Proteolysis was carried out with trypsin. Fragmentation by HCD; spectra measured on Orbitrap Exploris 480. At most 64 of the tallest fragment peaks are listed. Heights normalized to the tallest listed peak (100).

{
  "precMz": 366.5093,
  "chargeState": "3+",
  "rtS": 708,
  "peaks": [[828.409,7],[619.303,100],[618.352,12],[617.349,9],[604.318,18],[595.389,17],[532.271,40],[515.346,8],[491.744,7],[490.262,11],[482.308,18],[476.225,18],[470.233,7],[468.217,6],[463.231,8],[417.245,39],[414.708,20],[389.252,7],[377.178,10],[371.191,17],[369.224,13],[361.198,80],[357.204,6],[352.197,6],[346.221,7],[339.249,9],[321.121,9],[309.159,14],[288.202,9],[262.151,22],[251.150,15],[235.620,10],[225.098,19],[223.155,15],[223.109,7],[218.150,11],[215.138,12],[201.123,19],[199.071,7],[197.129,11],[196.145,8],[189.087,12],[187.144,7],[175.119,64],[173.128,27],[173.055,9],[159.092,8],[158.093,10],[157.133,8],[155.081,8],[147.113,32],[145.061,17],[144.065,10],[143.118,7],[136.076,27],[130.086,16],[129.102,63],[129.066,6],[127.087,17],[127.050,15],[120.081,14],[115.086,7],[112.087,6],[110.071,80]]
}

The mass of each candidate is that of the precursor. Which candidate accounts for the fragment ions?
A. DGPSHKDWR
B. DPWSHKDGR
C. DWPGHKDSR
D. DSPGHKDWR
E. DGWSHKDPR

The peptide is DGPSHKDWR (A). In terms of matched b and y ions, the counts are 10 for A, 2 for B, 4 for C, 6 for D and 4 for E.

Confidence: 0.99
Peaks accounted for: 110.071 [imm(H)]; 112.087 [imm(R-NH3)]; 145.061 [a2]; 158.093 [y1-NH3]; 159.092 [imm(W)]; 173.055 [b2]; 175.119 [y1]; 309.159 [y7(3+)]; 361.198 [y2]; 371.191 [y5(2+)]; 414.708 [y6(2+)]; 463.231 [y7(2+)]; 468.217 [internal SHKD]; 476.225 [y3]; 491.744 [y8(2+)]; 604.318 [y4]; 828.409 [y6]